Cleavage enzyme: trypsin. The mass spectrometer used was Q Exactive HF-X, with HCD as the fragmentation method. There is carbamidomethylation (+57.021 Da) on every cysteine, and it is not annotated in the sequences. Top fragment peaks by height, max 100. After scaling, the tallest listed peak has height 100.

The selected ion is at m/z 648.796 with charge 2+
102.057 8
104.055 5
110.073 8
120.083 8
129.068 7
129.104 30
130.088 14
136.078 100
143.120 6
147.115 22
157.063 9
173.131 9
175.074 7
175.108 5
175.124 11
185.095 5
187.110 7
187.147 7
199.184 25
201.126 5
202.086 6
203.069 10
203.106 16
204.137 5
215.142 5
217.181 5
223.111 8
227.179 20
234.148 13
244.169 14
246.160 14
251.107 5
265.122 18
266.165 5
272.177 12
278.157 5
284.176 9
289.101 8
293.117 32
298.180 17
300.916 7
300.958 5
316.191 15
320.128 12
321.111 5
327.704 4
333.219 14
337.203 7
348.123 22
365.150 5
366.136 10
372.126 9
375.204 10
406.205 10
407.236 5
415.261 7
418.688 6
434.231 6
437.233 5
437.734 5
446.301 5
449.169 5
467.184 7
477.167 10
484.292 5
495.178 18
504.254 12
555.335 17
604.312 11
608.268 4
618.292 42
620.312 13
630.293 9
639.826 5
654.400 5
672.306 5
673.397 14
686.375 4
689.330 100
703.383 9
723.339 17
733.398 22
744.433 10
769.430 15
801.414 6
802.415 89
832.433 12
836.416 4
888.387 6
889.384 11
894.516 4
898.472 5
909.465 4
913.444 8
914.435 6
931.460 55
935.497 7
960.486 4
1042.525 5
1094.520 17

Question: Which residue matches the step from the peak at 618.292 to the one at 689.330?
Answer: The gap comes to 71.038. The residue that fits is alanine (A), residue mass 71.037.

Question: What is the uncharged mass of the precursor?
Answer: Computed: 1295.577 Da. Method: (m/z − 1.00728) × 2.

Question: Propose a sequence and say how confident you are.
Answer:
- N[Deamidated]SYELANEEAR, 98%

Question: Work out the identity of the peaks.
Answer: 102.057: imm(E), 136.078: imm(Y), 175.074: a2, 203.069: b2, 223.111: internal-SY-28, 246.160: y2, 251.107: internal-SY, 265.122: internal-YE-28, 293.117: internal-YE, 348.123: b3-18, 366.136: b3, 375.204: y3, 406.205: internal-YEL, 467.184: a4, 477.167: b4-18, 495.178: b4, 608.268: b5, 618.292: y5, 672.306: y6-17, 689.330: y6, 802.415: y7, 913.444: y8-18, 914.435: y8-17, 931.460: y8, 1094.520: y9

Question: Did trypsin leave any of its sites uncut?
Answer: No missed sites.